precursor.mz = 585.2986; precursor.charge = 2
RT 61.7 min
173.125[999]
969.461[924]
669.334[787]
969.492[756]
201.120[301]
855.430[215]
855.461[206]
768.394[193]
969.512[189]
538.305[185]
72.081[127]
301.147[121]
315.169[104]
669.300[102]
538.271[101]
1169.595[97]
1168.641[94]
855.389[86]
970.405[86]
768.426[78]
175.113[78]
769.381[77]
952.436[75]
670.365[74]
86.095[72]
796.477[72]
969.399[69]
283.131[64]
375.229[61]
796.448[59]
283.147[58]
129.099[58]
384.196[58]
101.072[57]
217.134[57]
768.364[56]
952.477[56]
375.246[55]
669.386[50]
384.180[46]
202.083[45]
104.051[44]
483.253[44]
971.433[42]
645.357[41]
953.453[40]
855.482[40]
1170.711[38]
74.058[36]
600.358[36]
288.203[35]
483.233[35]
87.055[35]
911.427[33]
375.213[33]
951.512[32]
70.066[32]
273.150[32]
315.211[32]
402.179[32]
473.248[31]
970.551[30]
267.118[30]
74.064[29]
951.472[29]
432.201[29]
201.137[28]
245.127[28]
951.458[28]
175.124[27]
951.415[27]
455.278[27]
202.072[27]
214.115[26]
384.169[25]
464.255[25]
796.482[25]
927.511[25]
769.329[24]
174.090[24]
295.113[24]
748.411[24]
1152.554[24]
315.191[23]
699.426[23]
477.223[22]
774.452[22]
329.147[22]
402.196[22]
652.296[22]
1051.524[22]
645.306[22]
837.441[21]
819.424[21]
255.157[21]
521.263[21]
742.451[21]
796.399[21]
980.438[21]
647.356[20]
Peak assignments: 175.124 (y1); 288.203 (y2); 375.229 (y3); 538.305 (y4); 669.334 (y5); 768.394 (y6); 855.430 (y7); 969.492 (y8); 201.120 (b2); 315.169 (b3); 402.196 (b4); 521.263 (y4-NH3); 652.296 (y5-NH3); 837.441 (y7-H2O); 951.472 (y8-H2O); 952.436 (y8-NH3); 1051.524 (y9-NH3); 384.180 (b4-H2O); 483.253 (b5-H2O); 74.058 (a1); 173.125 (a2); 1169.595 (precursor); 202.083 (int. NS); 214.115 (int. VN); 267.118 (int. MY-CO); 295.113 (int. MY); 301.147 (int. VNS); 72.081 (Imm-V); 86.095 (Imm-L/I); 87.055 (Imm-N); 104.051 (Imm-M); 953.453 (y8-NH3 13C)
Best match: TVNSVMYSLR (confident, 99%)
Modified residues: none; Molecular formula: C50H84N14O16S; Precursor mass error: -7.2 ppm; Share of listed intensity explained: 53%; Species: Limosilactobacillus reuteri; Observed mass: 1168.583 Da

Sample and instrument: The study characterizes membrane vesicles shed by Lactobacillus species and compares the protein content of purified vesicles with that of the producing cell pellets. Vesicles and pellets were harvested at 60 h from anaerobic MRS cultures in biological triplicate and analysed by shotgun proteomics. Sample conditions: organism: Lactobacillus reuteri; strain: ATCC 23272; material: cell pellet; time: 60 h growth; medium: MRS broth, anaerobic. Protein cleavage by trypsin. For these measurements the instrument was TripleTOF 5600.